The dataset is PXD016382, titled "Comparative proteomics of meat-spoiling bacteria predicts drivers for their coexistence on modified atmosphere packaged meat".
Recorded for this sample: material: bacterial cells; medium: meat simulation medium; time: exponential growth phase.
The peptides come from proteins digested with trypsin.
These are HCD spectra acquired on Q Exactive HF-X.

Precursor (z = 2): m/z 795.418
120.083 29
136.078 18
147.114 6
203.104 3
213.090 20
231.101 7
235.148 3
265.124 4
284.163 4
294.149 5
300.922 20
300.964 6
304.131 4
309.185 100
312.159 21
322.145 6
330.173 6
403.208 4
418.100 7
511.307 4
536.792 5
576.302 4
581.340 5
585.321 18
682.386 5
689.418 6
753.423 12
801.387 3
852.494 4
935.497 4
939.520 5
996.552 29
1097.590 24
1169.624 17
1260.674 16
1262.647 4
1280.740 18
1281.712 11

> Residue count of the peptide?
A total of 15 residues.

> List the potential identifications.
  ETVYTGSVATASYLK: 0.99

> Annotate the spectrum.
[(147.114, "y1"), (581.340, "y5"), (682.386, "y6"), (753.423, "y7"), (852.494, "y8"), (939.520, "y9"), (996.552, "y10"), (1097.590, "y11"), (1260.674, "y12"), (231.101, "b2"), (330.173, "b3"), (213.090, "b2-H2O"), (312.159, "b3-H2O"), (203.104, "a2"), (304.131, "int. YTG-H2O"), (322.145, "int. YTG"), (136.078, "imm. Y")]

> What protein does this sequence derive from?
TIGR01457 family HAD-type hydrolase (CKN69_05325, A0A5F0N1U8, Carnobacterium divergens), residues 67 to 81; it is shared, with other genes numbering 1.

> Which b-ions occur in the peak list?
b2 and b3.

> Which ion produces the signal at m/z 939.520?
m/z 939.520 = y9; the last 9 residues (SVATASYLK), charge 1+.